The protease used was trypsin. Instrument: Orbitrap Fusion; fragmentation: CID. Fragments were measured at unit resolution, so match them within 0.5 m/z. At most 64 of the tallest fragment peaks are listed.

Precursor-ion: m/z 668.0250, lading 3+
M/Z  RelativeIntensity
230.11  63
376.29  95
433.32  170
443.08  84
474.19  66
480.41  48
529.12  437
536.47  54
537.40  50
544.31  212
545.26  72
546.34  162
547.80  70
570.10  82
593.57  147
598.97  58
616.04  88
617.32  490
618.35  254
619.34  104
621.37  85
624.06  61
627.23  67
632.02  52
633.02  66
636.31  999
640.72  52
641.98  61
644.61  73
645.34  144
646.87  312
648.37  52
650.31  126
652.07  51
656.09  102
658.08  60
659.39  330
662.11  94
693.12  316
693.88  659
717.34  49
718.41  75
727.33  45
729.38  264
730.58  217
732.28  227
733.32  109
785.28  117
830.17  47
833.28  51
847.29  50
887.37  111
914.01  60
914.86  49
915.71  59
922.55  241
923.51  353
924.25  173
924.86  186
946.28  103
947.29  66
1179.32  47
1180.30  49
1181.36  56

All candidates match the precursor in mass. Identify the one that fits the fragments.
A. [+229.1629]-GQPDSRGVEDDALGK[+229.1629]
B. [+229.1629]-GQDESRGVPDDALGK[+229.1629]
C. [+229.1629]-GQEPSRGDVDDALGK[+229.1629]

C fits best. Matched b and y ions by option: 11 for A, 11 for B and 14 for C.

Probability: 0.99
Marked peaks: {"636.31": "b10^2", "617.32": "y4", "529.12": "b8^2", "923.51": "b7-H2O", "693.12": "b11^2", "618.35": "y4 isotope", "732.28": "y5", "544.31": "b3", "433.32": "y2", "546.34": "y3", "785.28": "b13^2 or y13-H2O^2", "733.32": "y5 isotope", "946.28": "y7", "376.29": "y1", "662.11": "prec-H2O^3", "443.08": "b6^2", "545.26": "b3 isotope", "947.29": "y7 isotope", "847.29": "y6"}